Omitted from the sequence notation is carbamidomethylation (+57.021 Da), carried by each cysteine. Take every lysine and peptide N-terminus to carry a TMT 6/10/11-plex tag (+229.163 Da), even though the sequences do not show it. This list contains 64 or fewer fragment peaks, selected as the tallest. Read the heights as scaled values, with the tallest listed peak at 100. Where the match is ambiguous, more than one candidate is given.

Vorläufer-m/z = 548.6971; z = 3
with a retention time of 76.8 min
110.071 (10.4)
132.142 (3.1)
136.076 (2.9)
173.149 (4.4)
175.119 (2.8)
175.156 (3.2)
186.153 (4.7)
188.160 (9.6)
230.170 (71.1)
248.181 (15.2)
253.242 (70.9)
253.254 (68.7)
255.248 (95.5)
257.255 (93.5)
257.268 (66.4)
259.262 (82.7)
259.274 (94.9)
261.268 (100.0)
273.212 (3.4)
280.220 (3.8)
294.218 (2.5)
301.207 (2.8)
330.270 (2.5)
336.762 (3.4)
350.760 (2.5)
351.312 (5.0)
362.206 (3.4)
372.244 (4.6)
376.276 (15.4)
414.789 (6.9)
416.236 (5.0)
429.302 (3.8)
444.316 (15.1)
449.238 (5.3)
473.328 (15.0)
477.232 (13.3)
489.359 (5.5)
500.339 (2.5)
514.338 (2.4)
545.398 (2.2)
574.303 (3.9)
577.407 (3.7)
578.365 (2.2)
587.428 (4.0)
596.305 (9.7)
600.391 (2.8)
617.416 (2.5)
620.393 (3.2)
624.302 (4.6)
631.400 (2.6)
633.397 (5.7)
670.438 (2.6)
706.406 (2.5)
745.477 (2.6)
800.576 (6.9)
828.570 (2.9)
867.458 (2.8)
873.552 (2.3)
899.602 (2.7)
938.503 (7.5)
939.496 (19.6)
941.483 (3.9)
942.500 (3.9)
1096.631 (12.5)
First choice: KLQAQQLK
How sure: probable
Mods: only the fixed ones; Chemical formula: C66[13C]12H137N16[15N]3O18; Calculated mass: 1643.0703 Da; Share of listed intensity explained: 13%; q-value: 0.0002; Precursor neutral mass: 1643.069 Da; Stretches of unproven order: none
Identified fragments: 230.170 [tag ion], 294.218 [b1^2+], 350.760 [b2^2+], 376.276 [y1], 414.789 [b3^2+], 489.359 [y2], 514.338 [b5^2+], 578.365 [b6^2+], 587.428 [b1], 600.391 [y3-17], 617.416 [y3], 745.477 [y4], 800.576 [a3], 828.570 [b3], 899.602 [b4]

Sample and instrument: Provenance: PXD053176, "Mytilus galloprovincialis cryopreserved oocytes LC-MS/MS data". The sample was taken from Mytilus galloprovincialis. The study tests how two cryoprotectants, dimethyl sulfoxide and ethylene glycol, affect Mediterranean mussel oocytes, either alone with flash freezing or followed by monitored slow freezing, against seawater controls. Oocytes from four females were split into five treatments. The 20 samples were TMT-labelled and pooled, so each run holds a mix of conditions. The sample: material: oocytes; multiplexed conditions: seawater control, DMSO 1.5 M, ethylene glycol 1.5 M, each cryoprotectant with flash freezing or monitored slow freezing; fraction: 7. Cleaved with trypsin. Instrument = LTQ Orbitrap Elite.